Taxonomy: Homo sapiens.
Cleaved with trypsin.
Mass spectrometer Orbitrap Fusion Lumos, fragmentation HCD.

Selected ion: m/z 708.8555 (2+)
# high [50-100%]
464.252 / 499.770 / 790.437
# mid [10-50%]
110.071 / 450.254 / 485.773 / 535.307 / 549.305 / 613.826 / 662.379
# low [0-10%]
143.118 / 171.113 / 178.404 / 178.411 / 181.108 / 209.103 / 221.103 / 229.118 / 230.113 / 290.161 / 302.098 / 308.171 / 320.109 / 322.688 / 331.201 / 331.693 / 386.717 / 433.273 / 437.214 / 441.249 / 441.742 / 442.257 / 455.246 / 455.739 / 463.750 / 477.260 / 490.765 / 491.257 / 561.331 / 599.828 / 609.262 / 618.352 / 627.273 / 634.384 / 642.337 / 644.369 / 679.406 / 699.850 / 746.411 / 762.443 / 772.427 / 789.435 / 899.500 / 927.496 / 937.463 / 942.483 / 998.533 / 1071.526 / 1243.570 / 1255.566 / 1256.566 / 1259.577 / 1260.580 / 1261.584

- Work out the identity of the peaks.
  Imm-H	110.071
internal AV-28	143.118
internal AV	171.113
internal HA-28	181.108
internal HA	209.103
internal VE	229.118
internal QT	230.113
y3-18	302.098
internal HAV	308.171
y3	320.109
b1	433.273
internal HAVE	437.214
b5-18^2	455.246
b5-17^2	455.739
b5^2	464.252
b6-18^2	490.765
b6-17^2	491.257
b6^2	499.770
b7^2	549.305
b2	561.331
y6-18	609.262
b8^2	613.826
y6	627.273
a3	634.384
b9^2	642.337
b3-18	644.369
b3	662.379
p-18^2	699.850
a4	762.443
b4-18	772.427
b4	790.437
a5	899.500
b5	927.496
b6	998.533

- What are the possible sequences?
  (+304.21)-QQTQHAVEGD, very high, 99%